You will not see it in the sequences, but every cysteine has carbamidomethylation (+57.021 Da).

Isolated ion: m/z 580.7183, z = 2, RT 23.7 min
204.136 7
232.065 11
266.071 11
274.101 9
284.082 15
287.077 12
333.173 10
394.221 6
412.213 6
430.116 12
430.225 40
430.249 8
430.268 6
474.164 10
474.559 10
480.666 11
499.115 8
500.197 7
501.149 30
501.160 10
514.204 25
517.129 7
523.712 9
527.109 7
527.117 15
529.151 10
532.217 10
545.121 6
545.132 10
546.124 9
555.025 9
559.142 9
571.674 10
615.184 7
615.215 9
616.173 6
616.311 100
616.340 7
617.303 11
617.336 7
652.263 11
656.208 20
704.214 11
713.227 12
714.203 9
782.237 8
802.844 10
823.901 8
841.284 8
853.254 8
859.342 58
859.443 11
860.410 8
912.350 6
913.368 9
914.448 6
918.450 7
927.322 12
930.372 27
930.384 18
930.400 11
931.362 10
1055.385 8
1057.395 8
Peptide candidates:
1. DDAY(+79.97)WPEGK (99%)
PTMs: phosphorylation on Y4
Monoisotopic mass: 1159.4223 Da
Error: -0.2 ppm
Source protein: Scaffold attachment factor B2 (SAFB2, Q14151)
Taxon: Homo sapiens
Ions assigned: y5 = 616.311, y6 = 859.342, y4 = 430.225, y7 = 930.372, y8-H2O++ = 514.204, b4-H2O = 527.117, y3 = 333.173, b4 = 545.132, a3 = 274.101, y2 = 204.136, y4-H2O = 412.213, y7-H2O = 912.350

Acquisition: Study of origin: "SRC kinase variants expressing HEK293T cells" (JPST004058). The biological material was derived from Homo sapiens. Experimental condition: strain: HEK293T; material: cell lysate; extract: TiO2 phosphopeptide enrichment. Proteolytic enzyme: trypsin.